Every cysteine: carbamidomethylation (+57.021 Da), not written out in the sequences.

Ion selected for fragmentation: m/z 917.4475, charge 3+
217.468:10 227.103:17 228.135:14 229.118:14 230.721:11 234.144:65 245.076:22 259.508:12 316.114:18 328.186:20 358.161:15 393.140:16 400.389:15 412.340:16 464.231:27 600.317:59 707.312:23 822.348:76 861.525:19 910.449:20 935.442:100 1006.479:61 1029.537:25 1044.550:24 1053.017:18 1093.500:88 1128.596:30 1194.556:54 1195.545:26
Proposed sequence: ALYDNPEILVLDEATSALDNETESK
Certainty: 0.90
Molecular formula: C118H188N28O47
Calculated monoisotopic mass: 2749.3182 Da
Error: +0.9 ppm
Backbone bonds with an ion: 10 of 24
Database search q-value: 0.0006
Observed mass: 2749.321 Da
Fragment annotation: 227.103 internal PE, 229.118 internal LD, 234.144 y2, 245.076 internal DE, 316.114 internal DEA, 328.186 internal VLD, 358.161 internal LDE, 393.140 internal YDN, 464.231 y4, 707.312 y6, 822.348 y7, 935.442 y8, 1006.479 y9, 1029.537 b9, 1093.500 y10, 1128.596 b10, 1194.556 y11

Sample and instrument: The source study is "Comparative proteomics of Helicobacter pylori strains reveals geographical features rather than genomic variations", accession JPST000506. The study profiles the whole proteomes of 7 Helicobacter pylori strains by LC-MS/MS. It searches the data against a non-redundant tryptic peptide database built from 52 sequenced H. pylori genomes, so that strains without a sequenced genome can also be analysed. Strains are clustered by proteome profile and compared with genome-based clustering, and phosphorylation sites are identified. Sample conditions: organism: Helicobacter pylori. Enzymatic digestion was performed using trypsin.